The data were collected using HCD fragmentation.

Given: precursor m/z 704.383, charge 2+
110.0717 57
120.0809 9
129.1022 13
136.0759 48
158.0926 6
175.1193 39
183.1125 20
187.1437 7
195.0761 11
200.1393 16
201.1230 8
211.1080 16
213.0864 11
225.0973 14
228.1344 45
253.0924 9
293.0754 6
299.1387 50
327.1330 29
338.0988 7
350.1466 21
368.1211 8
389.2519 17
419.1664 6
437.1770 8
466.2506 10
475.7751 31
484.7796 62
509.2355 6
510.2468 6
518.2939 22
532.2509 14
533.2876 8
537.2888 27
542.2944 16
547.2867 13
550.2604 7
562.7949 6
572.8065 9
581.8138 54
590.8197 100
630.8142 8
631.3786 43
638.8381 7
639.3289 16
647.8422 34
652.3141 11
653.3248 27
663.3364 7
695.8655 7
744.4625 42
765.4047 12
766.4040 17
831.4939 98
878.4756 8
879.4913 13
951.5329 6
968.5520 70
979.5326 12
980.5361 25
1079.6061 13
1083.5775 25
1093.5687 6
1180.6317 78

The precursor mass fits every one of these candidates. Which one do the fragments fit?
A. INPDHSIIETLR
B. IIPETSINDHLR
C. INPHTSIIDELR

Selected: A, INPDHSIIETLR.

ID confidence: confident, 99%
Annotated peaks:
- 110.0717: imm. H
- 158.0926: y1-NH3
- 175.1193: y1
- 183.1125: internal SI-H2O
- 200.1393: a2
- 201.1230: internal SI
- 211.1080: b2-NH3
- 213.0864: internal PD
- 225.0973: internal HS
- 228.1344: b2
- 253.0924: internal DH
- 327.1330: internal NPD
- 350.1466: internal PDH
- 389.2519: y3
- 437.1770: internal PDHS
- 475.7751: y8-H2O²⁺
- 484.7796: y8²⁺
- 518.2939: y4
- 533.2876: y9-H2O²⁺
- 542.2944: y9²⁺
- 550.2604: internal PDHSI
- 581.8138: y10-H2O²⁺
- 590.8197: y10²⁺
- 631.3786: y5
- 638.8381: y11-H2O²⁺
- 639.3289: y11-NH3²⁺
- 647.8422: y11²⁺
- 695.8655: precursor-NH3²⁺
- 744.4625: y6
- 831.4939: y7
- 951.5329: y8-NH3
- 968.5520: y8
- 1083.5775: y9
- 1180.6317: y10